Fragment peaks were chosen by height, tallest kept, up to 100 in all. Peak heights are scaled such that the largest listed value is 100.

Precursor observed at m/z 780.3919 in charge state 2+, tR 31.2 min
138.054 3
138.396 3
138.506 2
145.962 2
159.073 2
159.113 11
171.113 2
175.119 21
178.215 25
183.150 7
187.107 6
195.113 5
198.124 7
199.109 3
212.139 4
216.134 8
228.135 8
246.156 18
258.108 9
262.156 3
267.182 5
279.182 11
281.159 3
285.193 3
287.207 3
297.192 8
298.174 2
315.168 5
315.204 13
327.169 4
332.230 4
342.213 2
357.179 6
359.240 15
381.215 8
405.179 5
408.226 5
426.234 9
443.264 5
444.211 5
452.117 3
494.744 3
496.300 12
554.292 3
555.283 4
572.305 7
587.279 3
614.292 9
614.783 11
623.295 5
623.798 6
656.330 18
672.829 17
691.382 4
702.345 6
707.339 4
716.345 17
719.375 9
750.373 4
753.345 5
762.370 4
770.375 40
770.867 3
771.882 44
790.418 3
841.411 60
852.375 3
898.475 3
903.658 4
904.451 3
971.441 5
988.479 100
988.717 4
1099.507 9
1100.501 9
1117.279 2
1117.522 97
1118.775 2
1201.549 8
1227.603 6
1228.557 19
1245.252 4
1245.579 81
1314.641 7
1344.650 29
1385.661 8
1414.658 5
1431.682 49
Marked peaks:
- 159.11: internal SV-28
- 175.12: y1
- 187.11: internal SV
- 198.12: b2-18
- 199.11: b2-17
- 216.13: b2
- 228.14: internal VQ
- 246.16: y2
- 258.11: internal QE
- 287.21: a3
- 297.19: b3-18
- 298.17: b3-17
- 315.17: internal SVQ
- 315.20: b3
- 342.21: y3-17
- 357.18: internal VQE
- 359.24: y3
- 405.18: internal QEF
- 426.23: b4-17
- 443.26: b4
- 444.21: internal SVQE
- 494.74: y8^2+
- 496.30: y4
- 554.29: b5-18
- 555.28: b5-17
- 572.31: b5
- 614.29: y10-18^2+
- 614.78: y10-17^2+
- 623.30: y10^2+
- 623.80: y10^2+ 13C
- 656.33: y5
- 672.83: y11^2+
- 691.38: a6
- 702.35: b6-17
- 707.34: y12-18^2+
- 716.35: y12^2+
- 719.38: b6
- 753.35: y6-17
- 770.38: y6
- 771.88: p-17^2+
- 790.42: b7
- 841.41: y7
- 904.45: b8
- 988.48: y8
- 1099.51: y9-18
- 1100.50: y9-17
- 1117.52: y9
- 1201.55: b10
- 1228.56: y10-17
- 1245.58: y10
- 1344.65: y11
- 1385.66: b12
- 1414.66: y12-17
- 1431.68: y12
First choice: KSVQEFANC[+57.0215]HLAR
Confidence: very high, 99%
Theoretical neutral mass: 1558.7674 Da
Error: +1.2 ppm
Share of listed intensity explained: 85%

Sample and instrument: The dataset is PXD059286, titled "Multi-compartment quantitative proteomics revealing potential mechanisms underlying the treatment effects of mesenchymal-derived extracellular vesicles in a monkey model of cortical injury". The analysed material came from Macaca mulatta. Sample details: material: depleted plasma; health: cortical injury of primary motor cortex; time: 14 days after injury (before second infusion). The enzyme used for digestion was trypsin. Mass spectrometer Orbitrap Fusion Lumos, fragmentation HCD.